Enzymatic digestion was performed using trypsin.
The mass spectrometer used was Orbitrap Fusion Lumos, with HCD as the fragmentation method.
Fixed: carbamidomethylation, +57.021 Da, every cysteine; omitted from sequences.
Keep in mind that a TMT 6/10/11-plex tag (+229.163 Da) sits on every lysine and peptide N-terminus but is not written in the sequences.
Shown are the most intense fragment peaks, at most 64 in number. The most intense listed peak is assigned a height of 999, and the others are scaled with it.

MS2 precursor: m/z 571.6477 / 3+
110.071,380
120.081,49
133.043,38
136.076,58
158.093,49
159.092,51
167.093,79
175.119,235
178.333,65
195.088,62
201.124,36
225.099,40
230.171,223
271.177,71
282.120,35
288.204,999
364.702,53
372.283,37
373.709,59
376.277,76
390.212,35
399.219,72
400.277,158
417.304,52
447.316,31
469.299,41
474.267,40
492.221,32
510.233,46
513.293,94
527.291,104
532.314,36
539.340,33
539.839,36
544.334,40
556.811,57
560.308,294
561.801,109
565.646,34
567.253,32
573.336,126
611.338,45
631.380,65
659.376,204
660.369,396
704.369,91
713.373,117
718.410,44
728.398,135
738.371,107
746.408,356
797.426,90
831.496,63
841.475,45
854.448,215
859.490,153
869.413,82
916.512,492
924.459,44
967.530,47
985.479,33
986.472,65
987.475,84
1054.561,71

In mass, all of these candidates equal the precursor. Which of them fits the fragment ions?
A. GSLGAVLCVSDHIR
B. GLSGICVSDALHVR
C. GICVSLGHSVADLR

C

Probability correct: 99%
Fragment annotation:
- 175.12: y(1) +R
- 288.20: y(2) +L
- 474.27: y(4) +AD
- 573.34: y(5) +V
- 660.37: y(6) +S
- 797.43: y(7) +H
- 399.22: y(7)^2+
- 854.45: y(8) +G
- 967.53: y(9) +L
- 1054.56: y(10) +S
- 400.28: b(2) +GI
- 560.31: b(3) +C
- 659.38: b(4) +V
- 746.41: b(5) +S
- 859.49: b(6) +L
- 916.51: b(7) +G
- 527.29: b(8)^2+ +H
- 713.37: b(12)^2+
- 158.09: y(1)-17
- 271.18: y(2)-17
- 390.21: y(7)-18^2+
- 728.40: b(5)-18
- 841.48: b(6)-18
- 561.80: b(9)-18^2+
- 611.34: b(10)-18^2+
- 704.37: b(12)-18^2+
- 372.28: a(2)
- 532.31: a(3)
- 631.38: a(4)
- 718.41: a(5)
- 831.50: a(6)
- 565.65: precursor-18^3+
- 167.09: internal-GH-28
- 195.09: internal-GH
- 201.12: internal-SL
- 225.10: internal-HS
- 282.12: internal-GHS
- 110.07: Imm-H
- 133.04: Imm-C(cam)
- 230.17: intact tag